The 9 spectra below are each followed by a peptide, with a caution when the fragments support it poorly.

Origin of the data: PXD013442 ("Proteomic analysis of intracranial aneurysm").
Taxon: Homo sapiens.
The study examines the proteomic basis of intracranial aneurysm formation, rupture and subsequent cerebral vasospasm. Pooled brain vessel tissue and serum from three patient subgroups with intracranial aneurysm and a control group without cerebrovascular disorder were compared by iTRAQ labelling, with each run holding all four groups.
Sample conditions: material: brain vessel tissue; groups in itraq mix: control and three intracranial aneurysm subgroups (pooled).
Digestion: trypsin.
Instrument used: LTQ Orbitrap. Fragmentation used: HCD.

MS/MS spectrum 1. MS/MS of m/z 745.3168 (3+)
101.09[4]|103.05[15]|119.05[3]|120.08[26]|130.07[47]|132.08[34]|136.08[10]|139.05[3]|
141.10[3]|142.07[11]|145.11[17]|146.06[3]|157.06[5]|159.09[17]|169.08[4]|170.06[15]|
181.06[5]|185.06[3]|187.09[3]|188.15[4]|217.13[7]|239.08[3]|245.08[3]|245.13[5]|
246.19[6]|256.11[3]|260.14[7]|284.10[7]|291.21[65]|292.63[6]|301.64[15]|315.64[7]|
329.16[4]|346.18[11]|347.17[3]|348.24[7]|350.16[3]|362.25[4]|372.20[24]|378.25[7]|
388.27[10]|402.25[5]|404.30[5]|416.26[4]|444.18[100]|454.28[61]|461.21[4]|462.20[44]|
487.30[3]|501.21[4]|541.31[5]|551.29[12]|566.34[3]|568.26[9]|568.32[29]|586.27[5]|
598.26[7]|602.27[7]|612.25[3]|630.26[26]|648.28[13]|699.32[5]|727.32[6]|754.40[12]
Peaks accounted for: no assignments
What it could be: no peptide assigned

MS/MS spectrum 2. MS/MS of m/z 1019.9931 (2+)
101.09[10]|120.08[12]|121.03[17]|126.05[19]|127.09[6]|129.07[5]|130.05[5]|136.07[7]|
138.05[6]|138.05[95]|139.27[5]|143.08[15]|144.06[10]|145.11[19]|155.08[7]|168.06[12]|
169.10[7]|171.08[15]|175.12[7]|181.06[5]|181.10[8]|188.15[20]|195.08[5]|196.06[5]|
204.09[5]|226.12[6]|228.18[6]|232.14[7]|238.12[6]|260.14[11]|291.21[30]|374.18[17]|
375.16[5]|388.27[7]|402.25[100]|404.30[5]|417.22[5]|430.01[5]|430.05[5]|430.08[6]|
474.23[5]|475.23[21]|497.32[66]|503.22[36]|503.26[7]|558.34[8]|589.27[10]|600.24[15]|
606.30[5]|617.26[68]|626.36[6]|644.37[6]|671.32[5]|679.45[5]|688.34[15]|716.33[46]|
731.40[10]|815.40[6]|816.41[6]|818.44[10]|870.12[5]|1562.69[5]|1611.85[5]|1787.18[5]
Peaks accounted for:
y1: 291.21
y2: 402.25
y4: 644.37
y5: 731.40
y6: 818.44
b1: 260.14
b2: 374.18
b3: 503.22
b4: 617.26
b5: 716.33
b6: 815.40
y3-H2O: 497.32
y4-H2O: 626.36
b4-NH3: 600.24
a1: 232.14
a3: 475.23
a4: 589.27
a5: 688.34
immonium Y: 136.07
cleaved tag: 145.11
What it could be:
  [+144.1021]-DNENVVNEYSSELE[-18.0106]K[+144.1021]: 85%
Species: Homo sapiens | Stretches of unproven order: N7-Y9, E12-L13

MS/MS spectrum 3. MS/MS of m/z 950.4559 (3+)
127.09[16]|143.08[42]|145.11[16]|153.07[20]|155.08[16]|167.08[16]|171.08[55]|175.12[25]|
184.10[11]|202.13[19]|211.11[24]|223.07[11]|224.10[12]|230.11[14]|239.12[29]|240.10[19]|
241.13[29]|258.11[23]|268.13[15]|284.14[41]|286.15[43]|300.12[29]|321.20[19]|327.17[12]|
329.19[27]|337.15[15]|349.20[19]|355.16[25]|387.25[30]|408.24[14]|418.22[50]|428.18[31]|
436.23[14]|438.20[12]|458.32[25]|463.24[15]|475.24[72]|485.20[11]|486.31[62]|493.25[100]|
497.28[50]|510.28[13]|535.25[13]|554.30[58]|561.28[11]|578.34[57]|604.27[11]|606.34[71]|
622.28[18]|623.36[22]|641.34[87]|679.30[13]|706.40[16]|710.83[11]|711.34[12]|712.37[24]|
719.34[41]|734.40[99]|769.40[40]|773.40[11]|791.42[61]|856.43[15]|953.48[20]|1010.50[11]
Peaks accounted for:
y1: 175.12
y3: 329.19
y5: 497.28
y6: 554.30
y7: 641.34
y8: 712.37
y9: 769.40
y10: 856.43
y11: 953.48
y12: 1010.50
y16++: 719.34
b1: 202.13
b2: 349.20
b3: 436.23
b4: 493.25
b5: 606.34
b6: 734.40
b7: 791.42
y16-NH3++: 710.83
b3-H2O: 418.22
b4-H2O: 475.24
b7-H2O: 773.40
a2: 321.20
a3: 408.24
a5: 578.34
a6: 706.40
internal-P[+15.9949]G-CO: 143.08
internal-P[+15.9949]G: 171.08
internal-PP[+15.9949]: 211.11
internal-EQ-CO: 230.11
internal-EQ-H2O: 240.10
internal-EQ: 258.11
internal-GPP[+15.9949]: 268.13
internal-P[+15.9949]GE: 300.12
internal-PP[+15.9949]GS: 355.16
internal-P[+15.9949]GEQ: 428.18
internal-P[+15.9949]GPP[+15.9949]G: 438.20
internal-P[+15.9949]GEQG: 485.20
internal-PP[+15.9949]GPP[+15.9949]G: 535.25
cleaved tag: 145.11
y16-NH3++ iso1: 711.34
What it could be:
  [+144.1021]-GFSGLQGPP[+15.9949]GPP[+15.9949]GSP[+15.9949]GEQGPSGASGPAGPR: 55%

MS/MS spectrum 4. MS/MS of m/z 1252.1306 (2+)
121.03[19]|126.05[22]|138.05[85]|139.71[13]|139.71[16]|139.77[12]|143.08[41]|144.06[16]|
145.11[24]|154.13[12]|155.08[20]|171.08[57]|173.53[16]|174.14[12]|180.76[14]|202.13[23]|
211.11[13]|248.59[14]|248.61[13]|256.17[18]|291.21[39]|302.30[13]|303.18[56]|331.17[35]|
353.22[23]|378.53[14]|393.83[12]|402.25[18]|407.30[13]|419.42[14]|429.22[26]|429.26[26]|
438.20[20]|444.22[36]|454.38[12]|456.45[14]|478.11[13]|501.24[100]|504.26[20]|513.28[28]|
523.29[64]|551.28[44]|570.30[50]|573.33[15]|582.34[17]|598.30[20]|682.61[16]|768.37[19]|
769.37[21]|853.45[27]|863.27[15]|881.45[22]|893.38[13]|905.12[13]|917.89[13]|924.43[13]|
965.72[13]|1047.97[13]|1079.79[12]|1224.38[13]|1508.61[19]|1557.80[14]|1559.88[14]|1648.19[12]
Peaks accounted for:
y3: 303.18
y5: 513.28
y6: 570.30
y9: 853.45
b1: 202.13
b2: 331.17
b3: 444.22
b4: 501.24
b5: 598.30
b7: 768.37
b8: 881.45
a1: 174.14
internal-P[+15.9949]GPP[+15.9949]G: 438.20
internal-P[+15.9949]GPP[+15.9949]GL: 551.28
cleaved tag: 145.11
What it could be:
  [+144.1021]-GEP[+15.9949]GPP[+15.9949]GLP[+15.9949]GSVGSP[+15.9949]GVP[+15.9949]GIGPP[+15.9949]GAR: 35%

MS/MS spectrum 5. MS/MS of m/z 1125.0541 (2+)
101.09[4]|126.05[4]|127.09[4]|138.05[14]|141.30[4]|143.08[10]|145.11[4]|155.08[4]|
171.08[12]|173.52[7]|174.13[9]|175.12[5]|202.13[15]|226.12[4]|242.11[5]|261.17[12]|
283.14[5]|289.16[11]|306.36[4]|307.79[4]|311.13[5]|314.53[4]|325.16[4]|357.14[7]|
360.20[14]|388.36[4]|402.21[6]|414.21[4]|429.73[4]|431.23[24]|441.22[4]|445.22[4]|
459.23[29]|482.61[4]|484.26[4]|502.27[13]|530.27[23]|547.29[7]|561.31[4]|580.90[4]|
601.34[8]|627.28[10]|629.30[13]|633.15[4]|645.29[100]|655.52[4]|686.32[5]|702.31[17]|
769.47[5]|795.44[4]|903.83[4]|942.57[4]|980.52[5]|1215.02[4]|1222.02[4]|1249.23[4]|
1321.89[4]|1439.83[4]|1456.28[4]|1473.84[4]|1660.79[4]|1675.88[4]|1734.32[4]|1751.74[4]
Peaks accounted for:
y1: 175.12
y3: 360.20
y4: 431.23
y6: 601.34
y10: 980.52
b1: 202.13
b2: 289.16
b3: 402.21
b4: 459.23
b5: 530.27
b6: 645.29
b7: 702.31
y4-NH3: 414.21
b4-H2O: 441.22
b6-H2O: 627.28
a1: 174.13
a2: 261.17
a5: 502.27
internal-GP-CO: 127.09
internal-P[+15.9949]G-CO: 143.08
internal-GP: 155.08
internal-P[+15.9949]G: 171.08
internal-PQ: 226.12
internal-P[+15.9949]GA: 242.11
internal-GPQ: 283.14
internal-P[+15.9949]GAD: 357.14
cleaved tag: 145.11
What it could be:
  [+144.1021]-GSP[+15.9949]GADGPAGAP[+15.9949]GTPGPQGIAGQR: 70%

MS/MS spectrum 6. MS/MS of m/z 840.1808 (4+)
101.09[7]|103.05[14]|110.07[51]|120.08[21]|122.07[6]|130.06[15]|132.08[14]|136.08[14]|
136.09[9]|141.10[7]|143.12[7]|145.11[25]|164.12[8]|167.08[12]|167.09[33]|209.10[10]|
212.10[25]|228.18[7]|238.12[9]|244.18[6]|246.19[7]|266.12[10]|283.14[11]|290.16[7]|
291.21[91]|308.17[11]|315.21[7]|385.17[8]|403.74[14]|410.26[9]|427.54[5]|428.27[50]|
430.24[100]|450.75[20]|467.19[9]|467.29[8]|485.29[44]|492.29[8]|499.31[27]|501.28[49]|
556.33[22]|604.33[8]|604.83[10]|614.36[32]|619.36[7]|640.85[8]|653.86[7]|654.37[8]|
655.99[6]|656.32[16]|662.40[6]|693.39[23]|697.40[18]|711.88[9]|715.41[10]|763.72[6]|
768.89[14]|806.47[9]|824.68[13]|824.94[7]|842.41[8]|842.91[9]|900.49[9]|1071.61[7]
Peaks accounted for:
y1: 291.21
y2: 485.29
y3: 556.33
y4: 693.39
y5: 806.47
y5++: 403.74
b1: 244.18
b2: 315.21
b3: 430.24
b4: 501.28
b5: 614.36
b6: 715.41
b8: 900.49
b11++: 604.33
b12++: 653.86
b14++: 768.89
b15++: 842.41
y2-H2O: 467.29
b6-H2O: 697.40
internal-AH: 209.10
internal-PN: 212.10
internal-AH[+57.0215]: 266.12
internal-PNA: 283.14
internal-VAH: 308.17
internal-HVDD: 467.19
immonium H: 110.07
cleaved tag: 145.11
b11++ iso1: 604.83
b12++ iso1: 654.37
b15++ iso1: 842.91
What it could be:
  [+144.1021]-VADALTNAVAHVDDM[+15.9949]PNALSALSDLHAH[+57.0215]K[+144.1021]: 40%
  [+144.1021]-VADALTNAVAHVDDM[+15.9949]PNALSALSDLH[+57.0215]AHK[+144.1021]: 30%

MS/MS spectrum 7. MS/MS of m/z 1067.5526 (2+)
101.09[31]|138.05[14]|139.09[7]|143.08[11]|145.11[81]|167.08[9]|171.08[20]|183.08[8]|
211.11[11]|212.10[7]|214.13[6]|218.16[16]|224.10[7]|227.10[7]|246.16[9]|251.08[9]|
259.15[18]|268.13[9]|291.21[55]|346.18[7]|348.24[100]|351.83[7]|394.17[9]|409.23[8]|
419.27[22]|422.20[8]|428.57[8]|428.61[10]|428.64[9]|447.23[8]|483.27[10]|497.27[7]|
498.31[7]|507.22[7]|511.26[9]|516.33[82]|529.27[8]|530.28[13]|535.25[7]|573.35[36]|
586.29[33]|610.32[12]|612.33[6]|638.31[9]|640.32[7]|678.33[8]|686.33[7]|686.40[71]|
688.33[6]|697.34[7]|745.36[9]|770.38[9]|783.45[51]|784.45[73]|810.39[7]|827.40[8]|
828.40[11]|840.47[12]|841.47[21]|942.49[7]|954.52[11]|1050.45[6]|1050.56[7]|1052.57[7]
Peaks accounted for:
y1: 291.21
y2: 348.24
y3: 419.27
y4: 516.33
y5: 573.35
y6: 686.40
y7: 783.45
y8: 840.47
y10: 1050.56
b1: 246.16
b4: 529.27
b5: 586.29
b7: 770.38
b8: 827.40
y4-H2O: 498.31
a1: 218.16
internal-GP[+15.9949]-CO: 143.08
internal-GP[+15.9949]: 171.08
internal-PP[+15.9949]: 211.11
internal-P[+15.9949]P[+15.9949]: 227.10
internal-P[+15.9949]GP: 268.13
internal-PP[+15.9949]GPP[+15.9949]G: 535.25
cleaved tag: 145.11
What it could be:
  [+144.1021]-TGP[+15.9949]P[+15.9949]GPSGISGPP[+15.9949]GPP[+15.9949]GPAGK[+144.1021]: 70%

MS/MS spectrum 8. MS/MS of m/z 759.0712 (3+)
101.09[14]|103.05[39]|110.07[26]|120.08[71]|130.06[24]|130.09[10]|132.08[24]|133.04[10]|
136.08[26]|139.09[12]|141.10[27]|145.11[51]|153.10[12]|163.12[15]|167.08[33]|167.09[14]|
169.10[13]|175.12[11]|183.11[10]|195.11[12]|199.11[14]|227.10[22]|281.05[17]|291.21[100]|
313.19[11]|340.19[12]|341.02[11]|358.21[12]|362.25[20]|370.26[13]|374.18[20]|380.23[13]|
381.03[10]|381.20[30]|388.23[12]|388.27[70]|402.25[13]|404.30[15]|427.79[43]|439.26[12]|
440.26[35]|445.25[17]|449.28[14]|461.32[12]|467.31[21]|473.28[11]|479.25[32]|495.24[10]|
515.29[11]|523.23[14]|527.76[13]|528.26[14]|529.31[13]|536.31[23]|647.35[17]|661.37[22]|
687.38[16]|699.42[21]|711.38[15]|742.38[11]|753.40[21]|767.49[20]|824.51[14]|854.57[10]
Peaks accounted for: no assignments
What it could be: unidentified

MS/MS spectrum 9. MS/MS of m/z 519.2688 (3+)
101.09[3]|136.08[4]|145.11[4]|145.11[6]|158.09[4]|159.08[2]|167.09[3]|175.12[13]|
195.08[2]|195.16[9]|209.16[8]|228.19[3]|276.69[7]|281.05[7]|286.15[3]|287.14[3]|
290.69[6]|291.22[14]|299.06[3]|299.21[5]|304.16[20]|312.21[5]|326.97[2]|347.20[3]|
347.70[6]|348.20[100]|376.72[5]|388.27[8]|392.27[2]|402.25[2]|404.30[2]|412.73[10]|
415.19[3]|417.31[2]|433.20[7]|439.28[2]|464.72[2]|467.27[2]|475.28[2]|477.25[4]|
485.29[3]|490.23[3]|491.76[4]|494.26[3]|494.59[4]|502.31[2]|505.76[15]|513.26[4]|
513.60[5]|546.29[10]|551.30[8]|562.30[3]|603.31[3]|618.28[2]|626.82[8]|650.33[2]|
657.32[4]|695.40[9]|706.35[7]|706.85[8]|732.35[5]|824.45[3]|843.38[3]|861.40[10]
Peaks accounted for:
y1: 175.12
y2: 304.16
y3: 433.20
y4: 546.29
y5: 732.35
y6: 861.40
b1: 417.31
b1++: 209.16
b2++: 290.69
b3: 695.40
b3++: 348.20
b4: 824.45
b4++: 412.73
b5++: 505.76
b6++: 562.30
b7++: 626.82
y1-NH3: 158.09
y2-H2O: 286.15
y2-NH3: 287.14
y3-H2O: 415.19
y6-H2O: 843.38
p-H2O+++: 513.26
p-NH3+++: 513.60
immonium Y: 136.08
What it could be:
  [+144.1021]-K[+144.1021]YDEE[+57.0215]LEER: 40%